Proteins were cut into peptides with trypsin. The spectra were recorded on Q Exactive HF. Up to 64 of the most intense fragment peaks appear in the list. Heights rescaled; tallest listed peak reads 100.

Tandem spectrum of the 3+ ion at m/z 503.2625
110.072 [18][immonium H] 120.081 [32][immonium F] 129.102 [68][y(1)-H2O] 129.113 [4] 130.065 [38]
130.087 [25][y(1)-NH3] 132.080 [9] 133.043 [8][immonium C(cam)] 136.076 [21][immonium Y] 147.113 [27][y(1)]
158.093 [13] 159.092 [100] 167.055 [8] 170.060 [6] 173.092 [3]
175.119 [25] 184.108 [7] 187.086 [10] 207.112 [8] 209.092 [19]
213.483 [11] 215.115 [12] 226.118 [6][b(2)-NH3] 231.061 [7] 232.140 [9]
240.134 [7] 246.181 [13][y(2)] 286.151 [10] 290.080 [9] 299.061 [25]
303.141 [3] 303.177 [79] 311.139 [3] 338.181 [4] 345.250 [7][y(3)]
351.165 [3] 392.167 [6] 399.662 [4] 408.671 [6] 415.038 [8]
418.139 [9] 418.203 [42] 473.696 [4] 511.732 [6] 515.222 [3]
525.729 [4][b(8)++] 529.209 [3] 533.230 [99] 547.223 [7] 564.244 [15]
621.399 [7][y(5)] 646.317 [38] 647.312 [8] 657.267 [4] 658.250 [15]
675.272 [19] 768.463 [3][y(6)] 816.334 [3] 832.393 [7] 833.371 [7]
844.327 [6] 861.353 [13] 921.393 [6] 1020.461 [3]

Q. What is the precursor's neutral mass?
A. A neutral mass of 1506.766 Da follows from (m/z − 1.00728) × 3.

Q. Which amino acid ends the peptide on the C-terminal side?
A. Lysine, i.e. K.

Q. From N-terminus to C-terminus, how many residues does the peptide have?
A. Number of residues: 12.

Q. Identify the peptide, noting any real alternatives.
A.
1) NKAEC[Carbamidomethyl]HFYIVVK	99%
Likely co-fragmented peptide: KEC[Carbamidomethyl]EQWLDDAGR (3+), giving 175.12: y(1); 232.14: y(2); 303.18: y(3); 418.20: y(4); 533.23: y(5); 646.32: y(6); 675.27: b(5); 832.39: y(7); 861.35: b(6)